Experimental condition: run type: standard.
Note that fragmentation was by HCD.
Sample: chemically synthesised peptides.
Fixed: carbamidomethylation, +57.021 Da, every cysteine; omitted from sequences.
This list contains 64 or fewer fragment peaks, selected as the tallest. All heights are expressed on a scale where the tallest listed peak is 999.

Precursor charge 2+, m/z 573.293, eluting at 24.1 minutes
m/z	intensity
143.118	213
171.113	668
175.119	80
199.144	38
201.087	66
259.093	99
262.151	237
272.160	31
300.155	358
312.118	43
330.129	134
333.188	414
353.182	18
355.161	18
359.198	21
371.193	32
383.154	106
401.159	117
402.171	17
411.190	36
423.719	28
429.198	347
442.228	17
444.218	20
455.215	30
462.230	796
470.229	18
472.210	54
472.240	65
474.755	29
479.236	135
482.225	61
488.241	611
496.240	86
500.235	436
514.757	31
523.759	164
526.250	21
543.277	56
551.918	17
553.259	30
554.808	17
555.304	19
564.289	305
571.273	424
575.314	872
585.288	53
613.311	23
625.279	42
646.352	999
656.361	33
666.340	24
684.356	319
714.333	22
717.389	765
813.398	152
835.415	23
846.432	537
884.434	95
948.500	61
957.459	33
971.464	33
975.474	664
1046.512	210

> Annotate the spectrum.
175.12 y1+
262.15 y2+
333.19 y3+
462.23 y4+
575.31 y5+
646.35 y6+
717.39 y7+
359.20 y7++
846.43 y8+
423.72 y8++
975.47 y9+
488.24 y9++
1046.51 y10+
523.76 y10++
171.11 b2+
300.16 b3+
429.20 b4+
500.24 b5+
571.27 b6+
684.36 b7+
813.40 b8+
884.43 b9+
971.46 b10+
444.22 y4-H2O+
957.46 y9-H2O+
479.24 y9-H2O++
514.76 y10-H2O++
411.19 b4-H2O+
482.23 b5-H2O+
553.26 b6-H2O+
666.34 b7-H2O+
143.12 a2+
272.16 a3+
472.24 a5+
543.28 a6+
656.36 a7+
564.29 prec-H2O++
201.09 int(AE)
259.09 int(EE)
312.12 int(AEE-H2O)
330.13 int(AEE)

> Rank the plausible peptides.
VAEEAALEASR
ID confidence: 99%

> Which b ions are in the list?
b2, b3, b4, b5, b6, b7, b8, b9 and b10.